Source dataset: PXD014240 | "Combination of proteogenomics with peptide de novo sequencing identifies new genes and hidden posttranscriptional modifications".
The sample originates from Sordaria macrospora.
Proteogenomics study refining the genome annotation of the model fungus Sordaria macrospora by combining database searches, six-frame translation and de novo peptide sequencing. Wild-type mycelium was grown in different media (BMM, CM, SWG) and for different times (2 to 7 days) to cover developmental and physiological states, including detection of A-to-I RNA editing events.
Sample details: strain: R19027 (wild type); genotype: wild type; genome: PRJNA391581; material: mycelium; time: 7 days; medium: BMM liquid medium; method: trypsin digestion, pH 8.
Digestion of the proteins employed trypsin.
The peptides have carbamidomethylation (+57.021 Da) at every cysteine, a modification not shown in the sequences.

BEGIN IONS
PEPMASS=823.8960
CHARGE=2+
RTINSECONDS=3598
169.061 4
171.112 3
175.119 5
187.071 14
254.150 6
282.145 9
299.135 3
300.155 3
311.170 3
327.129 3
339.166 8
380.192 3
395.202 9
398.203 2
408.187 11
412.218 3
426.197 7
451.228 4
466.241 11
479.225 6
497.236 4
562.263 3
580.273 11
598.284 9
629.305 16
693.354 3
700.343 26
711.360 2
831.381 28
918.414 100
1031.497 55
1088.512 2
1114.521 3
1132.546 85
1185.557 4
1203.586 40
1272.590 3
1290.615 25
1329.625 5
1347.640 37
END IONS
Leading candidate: EGLGSATLSMAYAGYR (very strong, 99%)
Modifications: none
Monoisotopic mass: 1645.7770 Da
Precursor mass error: +0.3 ppm
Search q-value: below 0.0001
Protein: Malate dehydrogenase (SMACR_07106, A0A8S8ZPP0)
Organism: Sordaria macrospora
Stretches of unproven order: E1-G2, G14-Y15
Interpreted peaks: y1 +R = 175.119, y3 +GY = 395.202, y4 +A = 466.241, y5 +Y = 629.305, y6 +A = 700.343, y7 +M = 831.381, y8 +S = 918.414, y9 +L = 1031.497, y10 +T = 1132.546, y11 +A = 1203.586, y12 +S = 1290.615, y13 +G = 1347.640, b2 +EG = 187.071, b3 +L = 300.155, y13-H2O = 1329.625, b2-H2O = 169.061, b3-H2O = 282.145, b4-H2O = 339.166, b5-H2O = 426.197, b6-H2O = 497.236, b7-H2O = 598.284, GL internal = 171.112